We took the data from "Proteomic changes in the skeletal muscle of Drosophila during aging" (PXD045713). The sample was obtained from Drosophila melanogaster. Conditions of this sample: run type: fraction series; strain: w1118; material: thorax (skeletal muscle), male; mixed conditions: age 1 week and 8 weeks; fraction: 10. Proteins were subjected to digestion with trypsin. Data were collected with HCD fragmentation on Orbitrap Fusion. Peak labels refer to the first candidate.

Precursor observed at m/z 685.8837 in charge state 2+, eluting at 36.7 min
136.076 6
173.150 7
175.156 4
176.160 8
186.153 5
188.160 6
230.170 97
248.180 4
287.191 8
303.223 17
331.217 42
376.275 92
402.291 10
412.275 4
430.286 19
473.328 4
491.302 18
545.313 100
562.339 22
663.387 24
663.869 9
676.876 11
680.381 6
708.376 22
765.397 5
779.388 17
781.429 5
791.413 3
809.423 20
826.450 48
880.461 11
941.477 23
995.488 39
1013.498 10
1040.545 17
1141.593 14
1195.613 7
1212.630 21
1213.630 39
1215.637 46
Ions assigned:
136.076	immonium Y
230.170	cleaved tag
303.223	a1
331.217	b1
376.275	y1
402.291	a2
412.275	b2-H2O
430.286	b2
491.302	y2
545.313	b3
562.339	y3
663.387	y4
676.876	precursor-H2O²⁺
680.381	a4
708.376	b4
781.429	a5
791.413	b5-H2O
809.423	b5
826.450	y5
880.461	b6
941.477	y6
995.488	b7
1040.545	y7
Ranked matches: {"[TMT6plex]-TVDYTADK[TMT6plex]": "very high"}
Chemical formula: C55[13C]8H101N11[15N]2O20
Calculated mass: 1369.7495 Da
Intensity explained: 75%
Backbone bonds with an ion: 7 of 7
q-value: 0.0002
Protein match: Cuticular protein 66Cb (Cpr66Cb, Q9VSH7)
Protein positions: 130-137
Order taken from the database: none